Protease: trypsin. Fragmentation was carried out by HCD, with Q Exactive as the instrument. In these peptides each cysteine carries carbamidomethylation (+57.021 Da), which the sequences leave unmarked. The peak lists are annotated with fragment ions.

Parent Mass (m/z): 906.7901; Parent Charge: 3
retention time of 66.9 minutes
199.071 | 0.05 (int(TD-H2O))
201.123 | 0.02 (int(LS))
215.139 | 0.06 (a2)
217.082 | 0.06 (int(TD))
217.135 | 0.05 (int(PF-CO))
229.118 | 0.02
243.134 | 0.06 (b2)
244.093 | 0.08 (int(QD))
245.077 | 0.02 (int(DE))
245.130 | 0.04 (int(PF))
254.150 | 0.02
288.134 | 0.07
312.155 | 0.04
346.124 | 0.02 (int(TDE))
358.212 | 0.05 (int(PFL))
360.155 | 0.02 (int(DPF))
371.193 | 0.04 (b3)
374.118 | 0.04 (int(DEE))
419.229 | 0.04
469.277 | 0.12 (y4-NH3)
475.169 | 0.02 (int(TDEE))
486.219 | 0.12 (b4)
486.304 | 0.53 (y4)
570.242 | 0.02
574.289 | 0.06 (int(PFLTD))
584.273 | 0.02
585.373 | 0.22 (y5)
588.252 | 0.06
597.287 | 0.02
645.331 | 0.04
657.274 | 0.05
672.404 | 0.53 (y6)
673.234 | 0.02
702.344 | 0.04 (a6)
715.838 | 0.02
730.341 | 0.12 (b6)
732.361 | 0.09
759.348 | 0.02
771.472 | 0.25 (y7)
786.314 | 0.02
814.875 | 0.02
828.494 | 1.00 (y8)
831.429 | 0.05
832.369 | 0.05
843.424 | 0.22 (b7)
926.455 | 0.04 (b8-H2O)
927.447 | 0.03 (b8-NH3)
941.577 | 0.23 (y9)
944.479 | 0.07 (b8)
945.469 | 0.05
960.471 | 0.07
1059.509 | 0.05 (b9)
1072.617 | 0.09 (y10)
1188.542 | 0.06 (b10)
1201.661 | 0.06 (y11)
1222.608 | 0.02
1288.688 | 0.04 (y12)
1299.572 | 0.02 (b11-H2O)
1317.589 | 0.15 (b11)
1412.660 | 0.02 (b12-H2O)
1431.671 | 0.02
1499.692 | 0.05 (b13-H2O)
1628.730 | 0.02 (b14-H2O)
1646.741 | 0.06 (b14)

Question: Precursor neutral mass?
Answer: It is 2717.348 Da, since (m/z − 1.00728) × 3 gives that value.

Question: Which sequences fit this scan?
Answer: LEQDPFLTDEELSEMLGVSVPTIR
How sure: 99%